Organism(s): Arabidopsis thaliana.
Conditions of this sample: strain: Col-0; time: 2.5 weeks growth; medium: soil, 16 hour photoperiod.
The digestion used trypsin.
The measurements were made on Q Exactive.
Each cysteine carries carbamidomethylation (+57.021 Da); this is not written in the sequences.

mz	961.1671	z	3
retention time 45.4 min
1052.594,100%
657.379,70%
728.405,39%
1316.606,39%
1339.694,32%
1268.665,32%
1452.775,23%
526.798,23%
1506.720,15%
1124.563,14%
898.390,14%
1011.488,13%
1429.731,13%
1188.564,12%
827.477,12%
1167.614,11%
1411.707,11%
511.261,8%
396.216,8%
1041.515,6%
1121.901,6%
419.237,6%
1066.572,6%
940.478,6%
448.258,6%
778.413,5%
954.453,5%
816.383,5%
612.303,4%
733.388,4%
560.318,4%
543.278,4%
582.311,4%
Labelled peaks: 560.318 is y(4), 657.379 is y(5), 728.405 is y(6), 827.477 is y(7), 1052.594 is y(9), 526.798 is y(9)²⁺, 1167.614 is y(10), 1268.665 is y(11), 1339.694 is y(12), 1452.775 is y(13), 419.237 is b(4), 816.383 is b(8), 1188.564 is b(12), 1316.606 is b(13), 1041.515 is b(11)-H2O, 1411.707 is b(14)-H2O
First choice: SAFLGPDQAATEQLLATDPQVAPWVQK
Posterior probability: 99%
Other possibilities: -
Modifications: none
Monoisotopic mass: 2880.4658 Da
Bonds covered: 13 of 26
Measured neutral mass: 2880.479 Da
Termini: one end was not made by the enzyme
Residues the ladder does not order: S1-L4, G5-Q8, A9-E12, P19-Q20, W24-K27